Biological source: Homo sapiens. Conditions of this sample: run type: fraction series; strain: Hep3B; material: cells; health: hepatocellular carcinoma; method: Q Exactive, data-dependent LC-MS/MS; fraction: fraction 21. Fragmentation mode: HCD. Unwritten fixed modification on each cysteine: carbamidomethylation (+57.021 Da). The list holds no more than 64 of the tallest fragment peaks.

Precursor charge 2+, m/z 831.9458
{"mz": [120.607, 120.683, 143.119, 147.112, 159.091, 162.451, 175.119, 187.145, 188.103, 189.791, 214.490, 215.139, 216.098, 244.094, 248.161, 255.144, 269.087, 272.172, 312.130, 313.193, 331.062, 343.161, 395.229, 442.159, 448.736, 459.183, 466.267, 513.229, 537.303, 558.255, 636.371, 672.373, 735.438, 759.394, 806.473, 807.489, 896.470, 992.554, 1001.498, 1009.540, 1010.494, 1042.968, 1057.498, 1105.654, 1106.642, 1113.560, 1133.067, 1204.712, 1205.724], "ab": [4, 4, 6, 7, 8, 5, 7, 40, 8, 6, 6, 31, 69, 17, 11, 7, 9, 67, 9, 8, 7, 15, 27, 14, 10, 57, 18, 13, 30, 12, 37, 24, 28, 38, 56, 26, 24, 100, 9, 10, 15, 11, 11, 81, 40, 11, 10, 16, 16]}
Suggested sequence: NTNEVLWAVVAAFTK 99%
Mass error: -0.4 ppm; Matched intensity: 59%; Bond coverage: 12 of 14; Source protein: Golgi phosphoprotein 3 (GOLPH3, Q9H4A6); Protein's organism: Homo sapiens; Precursor neutral mass: 1661.877 Da; Order not fixed by the main ion series: N1-T2, N3-E4
What each peak is: 147.112 is y1, 159.091 is imm. W, 188.103 is a2, 216.098 is b2, 244.094 is int NE, 248.161 is y2, 312.130 is b3-H2O, 343.161 is int NEV, 395.229 is y3, 442.159 is b4-NH3, 459.183 is b4, 466.267 is y4, 537.303 is y5, 558.255 is b5, 636.371 is y6, 735.438 is y7, 806.473 is y8, 992.554 is y9, 1010.494 is b9-NH3, 1105.654 is y10, 1204.712 is y11, 1205.724 is y11 isotope